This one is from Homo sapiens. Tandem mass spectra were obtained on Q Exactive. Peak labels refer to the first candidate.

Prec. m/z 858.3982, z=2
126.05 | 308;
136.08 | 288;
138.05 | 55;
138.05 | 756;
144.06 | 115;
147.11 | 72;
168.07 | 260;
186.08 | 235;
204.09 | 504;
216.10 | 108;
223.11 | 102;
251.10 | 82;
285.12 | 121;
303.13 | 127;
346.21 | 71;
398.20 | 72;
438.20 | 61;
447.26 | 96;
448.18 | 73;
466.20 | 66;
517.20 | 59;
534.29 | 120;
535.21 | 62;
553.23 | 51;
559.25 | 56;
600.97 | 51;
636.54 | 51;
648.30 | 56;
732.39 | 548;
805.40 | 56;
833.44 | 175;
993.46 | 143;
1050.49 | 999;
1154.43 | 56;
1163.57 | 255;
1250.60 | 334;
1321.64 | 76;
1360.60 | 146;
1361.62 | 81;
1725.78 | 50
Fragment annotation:
mz,ion
147.11,y1
346.21,y3
447.26,y4
534.29,y5
732.39,y7
833.44,y8
993.46,y9
1050.49,y10
1163.57,y11
1250.60,y12
1321.64,y13
251.10,b2
466.20,b5
553.23,b6
1361.62,y14-NH3
448.18,b5-H2O
535.21,b6-H2O
648.30,b7-H2O
223.11,a2
438.20,a5
216.10,int SGA
303.13,int SSGA
136.08,immonium Y
Matches: {"YSSGASIGC(+57.02)TPTSTQAK": 0.99}
PTMs: carbamidomethylation on C9
Chemical formula: C70H114N20O28S
Calculated monoisotopic mass: 1714.7832 Da
Error: -0.8 ppm
Share of listed intensity explained: 58%
Backbone bonds with an ion: 12 of 16
Protein match: Armadillo repeat-containing protein 6 (ARMC6, Q6NXE6)
Protein positions: 9-25
Species: Homo sapiens
Precursor neutral mass: 1714.782 Da